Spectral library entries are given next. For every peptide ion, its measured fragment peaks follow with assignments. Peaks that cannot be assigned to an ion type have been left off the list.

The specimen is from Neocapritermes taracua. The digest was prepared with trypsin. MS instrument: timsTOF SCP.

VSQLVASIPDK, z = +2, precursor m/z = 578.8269
<pre>
216.098 <6> (int(SQ))
242.149 <5> (int(QL))
262.139 <7> (y2)
297.153 <25> (b3-H2O)
315.163 <24> (b3)
329.179 <13> (int(SQL))
341.180 <6> (y3-H2O)
359.189 <100> (y3)
371.226 <4> (int(LVAS))
400.252 <10> (a4)
410.237 <5> (b4-H2O)
428.246 <28> (b4)
472.272 <11> (y4)
477.260 <4> (y9-NH3 2+)
485.776 <7> (y9 2+)
499.317 <4> (a5)
509.303 <3> (b5-H2O)
527.313 <9> (b5)
559.303 <31> (y5)
598.352 <4> (b6)
630.340 <90> (y6)
667.373 <4> (b7-H2O)
729.408 <79> (y7)
842.491 <45> (y8)
952.536 <34> (y9-H2O)
953.519 <5> (y9-NH3)
970.550 <7> (y9)
1057.579 <12> (y10)
</pre>
Assignment confidence: 0.99

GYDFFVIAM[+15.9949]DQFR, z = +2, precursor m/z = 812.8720
<pre>
221.091 <6> (b2)
263.101 <8> (int(DF))
267.148 <7> (int(FF-CO))
279.094 <6> (int(YD))
295.142 <18> (int(FF))
322.183 <6> (y2)
336.115 <64> (b3)
394.208 <9> (int(FFV))
410.166 <18> (int(DFF))
450.240 <11> (y3)
455.187 <21> (a4)
483.182 <25> (b4)
509.233 <13> (int(DFFV))
602.254 <26> (a5)
630.248 <30> (b5)
648.303 <10> (y5-CH4SO)
701.322 <14> (a6)
712.300 <37> (y5)
719.338 <30> (y6-CH4SO)
729.315 <24> (b6)
783.336 <100> (y6)
832.422 <29> (y7-CH4SO)
842.399 <6> (b7)
896.420 <99> (y7)
931.488 <18> (y8-CH4SO)
995.487 <51> (y8)
1078.556 <6> (y9-CH4SO)
1142.555 <18> (y9)
</pre>
Assignment confidence: 0.99